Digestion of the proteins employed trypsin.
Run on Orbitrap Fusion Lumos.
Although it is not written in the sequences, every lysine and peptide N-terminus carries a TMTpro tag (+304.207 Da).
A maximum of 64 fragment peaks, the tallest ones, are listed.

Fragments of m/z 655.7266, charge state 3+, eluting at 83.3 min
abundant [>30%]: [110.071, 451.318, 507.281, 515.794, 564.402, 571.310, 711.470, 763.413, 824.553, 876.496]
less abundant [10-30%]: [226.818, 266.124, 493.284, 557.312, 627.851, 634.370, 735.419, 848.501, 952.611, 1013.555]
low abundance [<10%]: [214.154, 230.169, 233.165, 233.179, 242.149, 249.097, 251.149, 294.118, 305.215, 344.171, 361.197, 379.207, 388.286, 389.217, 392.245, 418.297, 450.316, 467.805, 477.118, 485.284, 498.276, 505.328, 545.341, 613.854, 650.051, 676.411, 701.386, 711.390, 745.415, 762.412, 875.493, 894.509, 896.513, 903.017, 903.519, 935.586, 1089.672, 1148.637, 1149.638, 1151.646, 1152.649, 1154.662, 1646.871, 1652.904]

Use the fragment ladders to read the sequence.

A neutral mass of 1964.158 Da follows from the precursor at m/z 655.7266 with charge 3+.

y series (read from the C-terminus; start 19.018, water plus a proton):
y1 451.318: +432.300 = K(+304.21)
y2 564.402: +113.084 = L/I
y3 711.470: +147.068 = F
y4 824.553: +113.083 = L/I
y5 952.611: +128.058 = Q
y6 1089.672: +137.061 = H
Remaining mass between the last y ion and MH+: 875.49 = a gap, left open

Stepping through the b ions from the N-terminus, beginning from a proton (1.007):
b1 392.245: +391.238 = S with the terminal +304.21
b2 505.328: +113.083 = L/I
b3 634.370: +129.042 = E
b4 763.413: +129.043 = E
b5 876.496: +113.083 = L/I
b6 1013.555: +137.059 = H

Matched peptide: SLEEIHQLFLK. Calculated mass: 1964.159 Da. The ladders do not distinguish L from I.

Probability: 0.99
Fragment annotation:
763.413	b4
876.496	b5
571.310	b7++
711.470	y3
451.318	y1
507.281	b6++
110.071	immonium H
824.553	y4
564.402	y2
634.370	b3
627.851	b8++
952.611	y5
266.124	int(HQ)
848.501	a5
1013.555	b6
735.419	a4
935.586	y5-NH3
379.207	int(IHQ)
505.328	b2
545.341	y6++
392.245	b1
650.051	prec-NH3+++
701.386	b9++
1089.672	y6
305.215	tag ion
242.149	int(QL)
498.276	b6-H2O++
214.154	int(QL-CO)
251.149	int(IH)
389.217	int(QLF)